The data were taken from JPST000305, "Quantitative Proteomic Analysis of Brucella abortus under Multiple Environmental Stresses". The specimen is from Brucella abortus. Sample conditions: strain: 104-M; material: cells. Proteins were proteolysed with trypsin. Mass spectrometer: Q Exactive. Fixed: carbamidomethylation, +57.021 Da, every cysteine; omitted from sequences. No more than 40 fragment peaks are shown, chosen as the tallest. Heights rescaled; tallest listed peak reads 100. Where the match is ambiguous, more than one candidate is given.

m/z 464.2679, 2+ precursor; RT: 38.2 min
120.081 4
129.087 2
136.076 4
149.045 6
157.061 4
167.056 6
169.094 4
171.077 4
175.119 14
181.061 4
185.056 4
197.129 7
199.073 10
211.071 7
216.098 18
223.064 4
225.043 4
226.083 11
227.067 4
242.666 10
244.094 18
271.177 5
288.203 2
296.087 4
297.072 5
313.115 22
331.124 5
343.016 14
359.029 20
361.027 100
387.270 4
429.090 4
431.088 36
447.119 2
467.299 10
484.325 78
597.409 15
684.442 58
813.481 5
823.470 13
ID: NESIPVIR
Chance of being right: 99%
Mods: none
Monoisotopic mass: 926.5185 Da
Precursor error: +2.9 ppm
Matched intensity: 52%
Bond coverage: 7 of 7
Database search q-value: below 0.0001
Protein: STAS/SEC14 domain-containing protein (BruAb1_1382, Q57CC1)
Position in protein: 4-11
Observed mass: 926.521 Da
Labelled peaks: [(175.119, "y1"), (288.203, "y2"), (387.270, "y3"), (484.325, "y4"), (242.666, "y4++"), (597.409, "y5"), (684.442, "y6"), (813.481, "y7"), (244.094, "b2"), (331.124, "b3"), (271.177, "y2-NH3"), (467.299, "y4-NH3"), (226.083, "b2-H2O"), (227.067, "b2-NH3"), (313.115, "b3-H2O"), (216.098, "a2"), (197.129, "int PV")]